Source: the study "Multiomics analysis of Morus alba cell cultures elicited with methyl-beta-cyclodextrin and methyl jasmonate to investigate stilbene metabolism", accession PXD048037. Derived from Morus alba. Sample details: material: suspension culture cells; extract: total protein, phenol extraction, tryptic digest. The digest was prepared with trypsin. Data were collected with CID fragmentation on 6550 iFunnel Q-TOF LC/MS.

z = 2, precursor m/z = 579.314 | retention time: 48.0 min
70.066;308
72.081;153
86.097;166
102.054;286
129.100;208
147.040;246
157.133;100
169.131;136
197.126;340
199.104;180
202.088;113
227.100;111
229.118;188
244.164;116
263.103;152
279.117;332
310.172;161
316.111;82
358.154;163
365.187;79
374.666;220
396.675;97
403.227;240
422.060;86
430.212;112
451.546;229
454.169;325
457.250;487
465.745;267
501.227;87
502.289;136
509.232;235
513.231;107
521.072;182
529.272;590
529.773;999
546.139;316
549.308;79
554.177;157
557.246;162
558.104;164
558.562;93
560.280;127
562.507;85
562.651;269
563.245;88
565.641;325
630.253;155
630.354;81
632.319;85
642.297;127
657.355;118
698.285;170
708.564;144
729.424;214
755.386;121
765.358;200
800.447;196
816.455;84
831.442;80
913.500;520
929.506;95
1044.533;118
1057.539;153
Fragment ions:
102.05 → immonium E
403.23 → y3+
729.42 → y6+
800.45 → y7+
229.12 → b2+
86.10 → immonium L/I
358.15 → b3+
72.08 → immonium V
502.29 → y4+
755.39 → b7+
1044.53 → y9+
929.51 → y8+
630.35 → y5+
Suggested sequence: LDEAVQVLDR
P(correct): 90%
Alternatives: nothing close
Mods: none | Elemental formula: C49H84N14O18 | Calculated mass: 1156.6088 Da | Bond coverage: 7 of 9 | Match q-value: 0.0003 | Source protein: Uncharacterized protein (L484_008900, W9RSV6) | Position in protein: 142-151 | Precursor neutral mass: 1156.613 Da | Order taken from the database: L8-R10